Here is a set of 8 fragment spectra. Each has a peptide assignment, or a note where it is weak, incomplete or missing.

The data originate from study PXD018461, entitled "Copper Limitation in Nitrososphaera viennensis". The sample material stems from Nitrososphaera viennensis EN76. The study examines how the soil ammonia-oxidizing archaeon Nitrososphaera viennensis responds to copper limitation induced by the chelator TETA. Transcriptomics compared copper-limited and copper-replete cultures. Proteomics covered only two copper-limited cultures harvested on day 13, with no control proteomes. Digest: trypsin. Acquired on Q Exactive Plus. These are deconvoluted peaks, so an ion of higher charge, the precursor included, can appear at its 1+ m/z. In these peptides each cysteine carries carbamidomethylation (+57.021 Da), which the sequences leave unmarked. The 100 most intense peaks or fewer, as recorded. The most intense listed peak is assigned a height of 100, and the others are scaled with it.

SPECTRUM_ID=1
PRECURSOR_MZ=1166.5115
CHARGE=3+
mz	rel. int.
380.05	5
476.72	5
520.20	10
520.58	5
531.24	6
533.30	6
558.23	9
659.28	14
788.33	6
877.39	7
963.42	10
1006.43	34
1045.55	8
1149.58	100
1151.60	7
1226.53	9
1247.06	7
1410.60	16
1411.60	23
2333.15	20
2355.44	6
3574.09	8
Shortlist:
* (carb)-TFEHTFAEPGSYDYYCSLHPWMTGTVMVK	weak, 40%
Marked peaks: b4 (558.23); b5 (659.28); b6-H2O (788.33); b7 (877.39); b8 (1006.43); y10 (1149.58); b12 (1410.60); y24-NH3^2 (1411.60)

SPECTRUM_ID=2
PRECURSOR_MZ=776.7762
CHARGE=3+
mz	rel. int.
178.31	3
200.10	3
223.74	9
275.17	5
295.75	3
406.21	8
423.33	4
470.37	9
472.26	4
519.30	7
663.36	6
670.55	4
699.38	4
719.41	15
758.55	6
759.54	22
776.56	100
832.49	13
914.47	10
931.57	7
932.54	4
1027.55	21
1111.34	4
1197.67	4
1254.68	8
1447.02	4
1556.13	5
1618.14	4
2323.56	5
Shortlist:
* AIGSNRVDTIVAGAAVISLLMQK selected as M+1	very strong, 99%
Residues the ladder does not order: A1-T9, V11-A12, S18-L19, Q22-K23
Marked peaks: y2 (275.17); y3 (406.21); y4 (519.30); b14^2 (663.36); y6 (719.41); y7 (832.49); b9 (914.47); y8 (931.57); b10 (1027.55); b12 (1197.67); b13 (1254.68)

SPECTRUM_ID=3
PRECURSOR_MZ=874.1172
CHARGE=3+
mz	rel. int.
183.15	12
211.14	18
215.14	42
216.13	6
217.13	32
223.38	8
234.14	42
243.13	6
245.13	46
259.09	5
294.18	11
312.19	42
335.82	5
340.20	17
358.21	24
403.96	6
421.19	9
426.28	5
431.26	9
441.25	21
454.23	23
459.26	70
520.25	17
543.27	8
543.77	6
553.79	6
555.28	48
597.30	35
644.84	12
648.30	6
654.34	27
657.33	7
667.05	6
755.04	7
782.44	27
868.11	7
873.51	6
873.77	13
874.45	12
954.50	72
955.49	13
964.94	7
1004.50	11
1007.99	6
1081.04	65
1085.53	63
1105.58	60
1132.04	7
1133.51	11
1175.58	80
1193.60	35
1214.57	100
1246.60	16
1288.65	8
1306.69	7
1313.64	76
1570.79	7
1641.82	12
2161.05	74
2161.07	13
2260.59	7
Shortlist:
* FPLTPGHEVAGSIVEMGDKVTGYSK selected as M+1	strong, 90%
Residues the ladder does not order: F1-P2, P5-V9, G17-D18, G22-Y23, S24-K25
Marked peaks: int PL-CO (183.15); int PL (211.14); int LT (215.14); y2-H2O (216.13); a2 (217.13); y2 (234.14); b2 (245.13); int PLT-H2O (294.18); int PLT (312.19); b3-H2O (340.20); b3 (358.21); int PGHE (421.19); a4 (431.26); b4-H2O (441.25); y4 (454.23); b4 (459.26); int PGHEV (520.25); y10^2 (543.27); b11^2 (553.79); y5 (555.28); b12^2 (597.30); b13-H2O^2 (644.84); y6 (654.34); y12^2 (657.33); y7 (782.44); prec-NH3^3 (868.11); y9 (954.50); y21^2 (1081.04); y10 (1085.53); b12-H2O (1175.58); b12 (1193.60); y11 (1214.57); b13-H2O (1288.65); b13 (1306.69); y12 (1313.64); y15 (1570.79); y16 (1641.82); y21 (2161.07)

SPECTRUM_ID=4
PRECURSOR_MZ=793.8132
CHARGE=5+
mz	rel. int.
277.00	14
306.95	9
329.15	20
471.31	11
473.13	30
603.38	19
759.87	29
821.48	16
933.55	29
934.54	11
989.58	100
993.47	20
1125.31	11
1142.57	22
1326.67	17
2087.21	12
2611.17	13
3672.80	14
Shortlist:
* AQELYQQIKPEALSGTDNAVKELDDAFPAFASAIKGK selected as M+1	weak, 60%
Marked peaks: b3 (329.15); y6 (603.38); y8 (821.48); y10 (989.58)

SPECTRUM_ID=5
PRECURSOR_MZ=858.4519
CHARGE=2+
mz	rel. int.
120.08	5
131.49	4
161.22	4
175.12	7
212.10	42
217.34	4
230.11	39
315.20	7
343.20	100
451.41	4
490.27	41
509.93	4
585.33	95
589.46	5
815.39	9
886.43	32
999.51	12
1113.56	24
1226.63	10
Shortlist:
* (carb)-SVLFLNLADDPAIER	strong, 90%
Precursor mass error: +0.1 ppm; Residues the ladder does not order: S1-V2, P11-E14
Marked peaks: immonium F (120.08); y1 (175.12); b2-H2O (212.10); b2 (230.11); a3 (315.20); b3 (343.20); b4 (490.27); y5 (585.33); y7 (815.39); y8 (886.43); y9 (999.51); y10 (1113.56); y11 (1226.63)

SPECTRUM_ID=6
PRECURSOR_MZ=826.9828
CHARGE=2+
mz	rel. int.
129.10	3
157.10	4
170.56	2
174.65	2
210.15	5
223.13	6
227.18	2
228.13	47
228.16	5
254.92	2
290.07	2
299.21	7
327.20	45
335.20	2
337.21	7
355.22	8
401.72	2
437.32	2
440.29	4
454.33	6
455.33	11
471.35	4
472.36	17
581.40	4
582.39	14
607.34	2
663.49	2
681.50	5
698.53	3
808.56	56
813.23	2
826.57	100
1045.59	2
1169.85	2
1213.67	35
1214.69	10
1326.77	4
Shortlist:
* (carb)-LAVLPASTIQVLGAEK	weak, 40%
Marked peaks: a1 (129.10); b1 (157.10); b2 (228.13); a3 (299.21); b3 (327.20); b4 (440.29); y12^2 (607.34); y10 (1045.59); y12 (1213.67); y13 (1326.77)

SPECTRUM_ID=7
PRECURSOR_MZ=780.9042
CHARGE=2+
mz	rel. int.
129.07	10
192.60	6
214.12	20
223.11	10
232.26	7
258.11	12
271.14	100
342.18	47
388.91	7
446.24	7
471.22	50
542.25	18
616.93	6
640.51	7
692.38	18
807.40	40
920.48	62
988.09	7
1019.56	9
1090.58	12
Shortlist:
* (carb)-GLGAEAVIDFVNNAK	strong, 90%
Precursor mass error: -0.3 ppm; Residues the ladder does not order: G1-L2, F10-V11, N12-K15
Marked peaks: int GA (129.07); b2 (214.12); int GAE (258.11); b3 (271.14); b4 (342.18); y4 (446.24); b5 (471.22); b6 (542.25); y6 (692.38); y7 (807.40); y8 (920.48); y9 (1019.56); y10 (1090.58)

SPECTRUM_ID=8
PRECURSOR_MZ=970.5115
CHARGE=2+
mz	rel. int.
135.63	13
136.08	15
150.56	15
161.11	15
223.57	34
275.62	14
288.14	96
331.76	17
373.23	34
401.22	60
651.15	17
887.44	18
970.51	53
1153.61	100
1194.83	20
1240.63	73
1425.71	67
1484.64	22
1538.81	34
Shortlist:
* VMGIINASPESFFKGSVR selected as M+1	strong, 90%
Residues the ladder does not order: V1-G3, N6-A7, P9-R18
Marked peaks: b3 (288.14); a4 (373.23); b4 (401.22); y10 (1153.61); y11 (1240.63); y13 (1425.71); y14 (1538.81)